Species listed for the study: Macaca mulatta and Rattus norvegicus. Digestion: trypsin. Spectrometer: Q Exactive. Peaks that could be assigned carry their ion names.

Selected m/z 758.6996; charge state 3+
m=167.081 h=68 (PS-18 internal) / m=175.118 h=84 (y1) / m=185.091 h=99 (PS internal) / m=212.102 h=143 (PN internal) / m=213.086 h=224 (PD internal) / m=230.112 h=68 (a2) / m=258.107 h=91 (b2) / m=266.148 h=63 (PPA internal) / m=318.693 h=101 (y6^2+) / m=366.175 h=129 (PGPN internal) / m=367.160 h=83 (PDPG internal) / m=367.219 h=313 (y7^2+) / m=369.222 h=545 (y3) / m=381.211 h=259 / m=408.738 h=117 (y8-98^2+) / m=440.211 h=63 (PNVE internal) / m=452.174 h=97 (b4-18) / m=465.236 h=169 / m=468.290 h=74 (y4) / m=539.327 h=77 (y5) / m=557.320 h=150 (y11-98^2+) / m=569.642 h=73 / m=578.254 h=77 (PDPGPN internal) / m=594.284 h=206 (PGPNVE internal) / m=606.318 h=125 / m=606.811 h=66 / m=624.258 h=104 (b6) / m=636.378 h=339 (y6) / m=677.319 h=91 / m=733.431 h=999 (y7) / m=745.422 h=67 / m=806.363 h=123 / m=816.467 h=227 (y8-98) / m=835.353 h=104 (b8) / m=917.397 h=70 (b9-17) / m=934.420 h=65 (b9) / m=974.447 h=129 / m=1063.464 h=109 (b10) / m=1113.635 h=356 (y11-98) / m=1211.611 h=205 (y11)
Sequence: QEPDPGPNVEPSIT(ph)PPAVPPR
ID confidence: 98%
Modified residues: phosphorylation on T14; Elemental formula: C97H153N26O35P; Precursor mass error: +1.8 ppm; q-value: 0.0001